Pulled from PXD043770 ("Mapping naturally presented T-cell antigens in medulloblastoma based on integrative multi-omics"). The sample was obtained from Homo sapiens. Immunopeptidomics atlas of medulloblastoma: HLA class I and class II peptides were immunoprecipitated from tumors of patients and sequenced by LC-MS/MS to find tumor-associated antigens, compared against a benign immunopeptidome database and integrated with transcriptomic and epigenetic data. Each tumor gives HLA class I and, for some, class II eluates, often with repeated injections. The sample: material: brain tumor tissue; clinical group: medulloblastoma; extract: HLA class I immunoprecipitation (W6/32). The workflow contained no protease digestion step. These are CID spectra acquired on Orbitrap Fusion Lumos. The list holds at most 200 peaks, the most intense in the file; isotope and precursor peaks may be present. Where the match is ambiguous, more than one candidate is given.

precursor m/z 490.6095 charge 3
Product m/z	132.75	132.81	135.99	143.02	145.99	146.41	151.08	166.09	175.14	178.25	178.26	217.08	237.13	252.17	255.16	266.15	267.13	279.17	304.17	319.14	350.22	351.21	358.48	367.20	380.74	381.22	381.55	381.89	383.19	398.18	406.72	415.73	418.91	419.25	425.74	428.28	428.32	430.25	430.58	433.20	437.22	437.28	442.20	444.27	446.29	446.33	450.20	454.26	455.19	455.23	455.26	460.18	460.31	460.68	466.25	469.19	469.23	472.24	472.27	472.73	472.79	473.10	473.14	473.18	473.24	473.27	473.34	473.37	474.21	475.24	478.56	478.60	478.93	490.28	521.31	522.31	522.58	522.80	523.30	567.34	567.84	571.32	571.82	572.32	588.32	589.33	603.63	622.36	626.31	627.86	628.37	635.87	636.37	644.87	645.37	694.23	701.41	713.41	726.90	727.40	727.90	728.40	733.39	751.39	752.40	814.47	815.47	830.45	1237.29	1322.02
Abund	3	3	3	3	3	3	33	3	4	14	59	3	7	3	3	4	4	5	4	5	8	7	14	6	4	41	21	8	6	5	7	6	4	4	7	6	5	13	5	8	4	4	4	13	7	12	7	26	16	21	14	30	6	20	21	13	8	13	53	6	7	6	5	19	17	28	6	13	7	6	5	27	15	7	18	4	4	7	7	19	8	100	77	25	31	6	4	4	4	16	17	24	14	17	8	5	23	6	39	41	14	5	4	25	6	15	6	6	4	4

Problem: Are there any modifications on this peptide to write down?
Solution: Modifications to report: none.

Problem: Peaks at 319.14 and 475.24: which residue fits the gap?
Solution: Peak-to-peak difference 156.10; matches arginine (R), residue mass 156.10.

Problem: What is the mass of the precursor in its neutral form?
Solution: 1468.807 Da, i.e. (m/z − 1.00728) × 3.

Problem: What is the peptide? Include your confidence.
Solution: QSLPLTEIIRHY (secure, 99%)

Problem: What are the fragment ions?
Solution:
m/z 319.14: y2
m/z 351.21: y5^2
m/z 381.22: y9^3
m/z 381.55: y9^3 M+1
m/z 381.89: y9^3 M+2
m/z 406.72: y6-H2O^2
m/z 415.73: y6^2
m/z 418.91: y10^3
m/z 419.25: y10^3 M+1
m/z 466.25: y7^2
m/z 475.24: y3
m/z 521.31: b5-H2O
m/z 522.80: y8^2
m/z 523.30: y8^2 M+1
m/z 567.34: b10-H2O^2
m/z 567.84: b10-H2O^2 M+1
m/z 571.32: y9^2
m/z 571.82: y9^2 M+1
m/z 572.32: y9^2 M+2
m/z 588.32: y4
m/z 589.33: y4 M+1
m/z 622.36: b6-H2O
m/z 627.86: y10^2
m/z 628.37: y10^2 M+1
m/z 635.87: b11-H2O^2
m/z 636.37: b11-H2O^2 M+1
m/z 644.87: b11^2
m/z 645.37: b11^2 M+1
m/z 701.41: y5
m/z 751.39: b7-H2O
m/z 752.40: b7-H2O M+1
m/z 830.45: y6